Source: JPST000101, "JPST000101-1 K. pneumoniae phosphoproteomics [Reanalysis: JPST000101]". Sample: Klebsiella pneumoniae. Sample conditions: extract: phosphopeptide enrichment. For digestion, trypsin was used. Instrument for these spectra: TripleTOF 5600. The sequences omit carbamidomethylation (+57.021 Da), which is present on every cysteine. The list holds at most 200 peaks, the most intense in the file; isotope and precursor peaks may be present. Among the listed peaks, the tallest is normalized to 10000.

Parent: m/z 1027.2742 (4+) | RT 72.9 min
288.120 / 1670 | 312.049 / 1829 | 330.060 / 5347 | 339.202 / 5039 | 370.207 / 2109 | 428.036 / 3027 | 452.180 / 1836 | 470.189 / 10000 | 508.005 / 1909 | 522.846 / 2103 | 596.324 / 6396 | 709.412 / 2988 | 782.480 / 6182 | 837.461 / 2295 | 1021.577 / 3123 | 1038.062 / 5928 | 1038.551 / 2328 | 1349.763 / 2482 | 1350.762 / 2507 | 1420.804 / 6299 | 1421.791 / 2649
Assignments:
mz,ion
596.324,y5
709.412,y6
837.461,y7
1021.577,y9
1349.763,y12
1420.804,y13
470.189,b5
452.180,b5-18
288.120,int ADT
370.207,int IQQ
1350.762,y12 iso1
Top candidate: [Gln->pyro-Glu]-QAADTPEIQQLQQQVEQNPEDAQLASQLALQLHQVGR
Posterior probability: 60%
Not ruled out: other - 40%
Precursor neutral mass: 4105.068 Da